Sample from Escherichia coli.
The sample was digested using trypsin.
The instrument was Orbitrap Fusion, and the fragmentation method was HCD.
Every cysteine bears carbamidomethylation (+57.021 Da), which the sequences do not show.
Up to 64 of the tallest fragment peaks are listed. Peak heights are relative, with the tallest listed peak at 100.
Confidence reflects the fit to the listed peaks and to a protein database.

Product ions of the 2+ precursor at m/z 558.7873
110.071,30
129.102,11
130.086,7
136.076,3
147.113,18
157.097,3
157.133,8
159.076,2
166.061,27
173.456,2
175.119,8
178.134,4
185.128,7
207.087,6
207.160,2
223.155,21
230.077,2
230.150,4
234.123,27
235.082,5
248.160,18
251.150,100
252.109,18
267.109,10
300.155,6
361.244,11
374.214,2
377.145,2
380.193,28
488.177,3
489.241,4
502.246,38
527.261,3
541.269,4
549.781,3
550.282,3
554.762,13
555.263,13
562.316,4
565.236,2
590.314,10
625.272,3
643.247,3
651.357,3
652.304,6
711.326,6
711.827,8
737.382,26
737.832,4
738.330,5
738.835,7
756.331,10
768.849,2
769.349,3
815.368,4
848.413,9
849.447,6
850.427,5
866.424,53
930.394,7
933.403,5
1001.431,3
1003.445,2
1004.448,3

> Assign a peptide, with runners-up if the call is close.
LHEFGGDITK
Match probability: 0.99
Other contenders: nothing close

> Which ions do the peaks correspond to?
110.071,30 Imm-H
129.102,11 y1-H2O
130.086,7 y1-NH3
136.076,3 ?
147.113,18 y1
157.097,3 ?
157.133,8 ?
159.076,2 ?
166.061,27 ?
173.456,2 ?
175.119,8 ?
178.134,4 ?
185.128,7 ?
207.087,6 ?
207.160,2 ?
223.155,21 a2
230.077,2 int. GGD
230.150,4 y2-H2O
234.123,27 ?
235.082,5 ?
248.160,18 y2
251.150,100 b2
252.109,18 ?
267.109,10 int. HE
300.155,6 ?
361.244,11 y3
374.214,2 ?
377.145,2 int. FGGD
380.193,28 b3
488.177,3 ?
489.241,4 ?
502.246,38 y9^2+
527.261,3 b4
541.269,4 ?
549.781,3 prec-H2O^2+
550.282,3 prec-H2O^2+ M+1
554.762,13 ?
555.263,13 ?
562.316,4 ?
565.236,2 ?
590.314,10 y6
625.272,3 ?
643.247,3 ?
651.357,3 ?
652.304,6 ?
711.326,6 ?
711.827,8 ?
737.382,26 y7
737.832,4 ?
738.330,5 ?
738.835,7 ?
756.331,10 b7
768.849,2 ?
769.349,3 ?
815.368,4 ?
848.413,9 y8-H2O
849.447,6 ?
850.427,5 ?
866.424,53 y8
930.394,7 ?
933.403,5 ?
1001.431,3 ?
1003.445,2 ?
1004.448,3 ?

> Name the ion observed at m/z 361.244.
Ion y3 is the peak at m/z 361.244: the last 3 residues (ITK), charge 1+.

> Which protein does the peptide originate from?
Serine/threonine kinase YeaG (yeaG, P0ACY5), residues 184 to 193.

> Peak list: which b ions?
b2, b3, b4 and b7.